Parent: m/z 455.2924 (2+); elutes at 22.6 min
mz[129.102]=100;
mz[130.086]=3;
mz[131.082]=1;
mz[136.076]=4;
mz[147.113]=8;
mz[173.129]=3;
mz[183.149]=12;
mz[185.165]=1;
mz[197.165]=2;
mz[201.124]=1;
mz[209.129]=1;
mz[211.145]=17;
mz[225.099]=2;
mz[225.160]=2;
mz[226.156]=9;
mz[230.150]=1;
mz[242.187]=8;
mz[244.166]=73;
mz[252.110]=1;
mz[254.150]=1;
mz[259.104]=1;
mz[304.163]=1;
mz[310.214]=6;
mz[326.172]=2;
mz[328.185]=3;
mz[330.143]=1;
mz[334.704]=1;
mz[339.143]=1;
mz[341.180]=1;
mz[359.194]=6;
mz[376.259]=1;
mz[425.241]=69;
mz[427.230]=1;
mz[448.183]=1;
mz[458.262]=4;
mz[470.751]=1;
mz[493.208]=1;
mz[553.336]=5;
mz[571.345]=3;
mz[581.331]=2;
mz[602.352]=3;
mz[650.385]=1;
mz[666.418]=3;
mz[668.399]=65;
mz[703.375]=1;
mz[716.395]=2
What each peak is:
147.113	y1 +K
244.166	y2 +P
359.194	y3 +D
458.262	y4 +V
571.345	y5 +L
668.399	y6 +P
334.704	y6++
242.187	b2 +LK
666.418	b6
129.102	y1-H2O
130.086	y1-NH3
226.156	y2-H2O
341.180	y3-H2O
553.336	y5-H2O
650.385	y6-H2O
225.160	b2-NH3
183.149	int. PL-CO
211.145	int. PL
310.214	int. PLV
328.185	int. LVD
425.241	int. PLVD
Best match: LKPLVDPK
Conf.: 99%
Other candidates: -
Modifications: none
Molecular formula: C43H76N10O11
Calculated monoisotopic mass: 908.5695 Da
Precursor neutral mass: 908.570 Da
Order taken from the database: L1-K2

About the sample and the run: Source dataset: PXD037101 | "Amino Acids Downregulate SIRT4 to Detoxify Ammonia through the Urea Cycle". The origin of the sample is Mus musculus. Conditions of this sample: material: liver; extract: carbamyl-lysine peptide immunoenrichment. Proteolysis was carried out with trypsin. Data were collected with HCD fragmentation on Orbitrap Fusion Lumos.